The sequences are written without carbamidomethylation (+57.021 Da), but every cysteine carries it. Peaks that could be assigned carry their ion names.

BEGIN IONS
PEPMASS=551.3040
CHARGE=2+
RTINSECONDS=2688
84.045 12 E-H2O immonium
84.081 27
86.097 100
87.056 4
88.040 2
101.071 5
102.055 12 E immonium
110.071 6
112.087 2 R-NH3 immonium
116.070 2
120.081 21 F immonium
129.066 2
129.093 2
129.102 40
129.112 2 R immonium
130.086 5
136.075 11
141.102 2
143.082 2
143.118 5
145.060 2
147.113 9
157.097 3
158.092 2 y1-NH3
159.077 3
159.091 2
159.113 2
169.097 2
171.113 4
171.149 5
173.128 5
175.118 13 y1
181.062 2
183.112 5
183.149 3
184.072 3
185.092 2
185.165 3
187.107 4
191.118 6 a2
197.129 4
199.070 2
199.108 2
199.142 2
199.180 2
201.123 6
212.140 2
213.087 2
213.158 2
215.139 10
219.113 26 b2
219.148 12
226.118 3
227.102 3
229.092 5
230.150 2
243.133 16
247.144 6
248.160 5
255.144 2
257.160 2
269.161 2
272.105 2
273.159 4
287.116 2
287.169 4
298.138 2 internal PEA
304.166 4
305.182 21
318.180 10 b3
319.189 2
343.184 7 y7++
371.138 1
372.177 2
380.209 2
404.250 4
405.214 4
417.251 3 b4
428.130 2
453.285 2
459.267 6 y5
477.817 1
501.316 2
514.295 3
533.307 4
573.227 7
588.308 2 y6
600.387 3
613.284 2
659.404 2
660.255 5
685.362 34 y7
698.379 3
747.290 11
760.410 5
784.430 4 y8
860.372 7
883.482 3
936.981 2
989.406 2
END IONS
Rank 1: FAVVPEAAAAR
Reliability: 0.99
Modifications: none; Precursor error: -4.0 ppm; Intensity explained: 26%; Backbone bonds with an ion: 6 of 10; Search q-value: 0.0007

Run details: The enzyme used for digestion was trypsin. The instrument was Q Exactive, and the fragmentation method was HCD.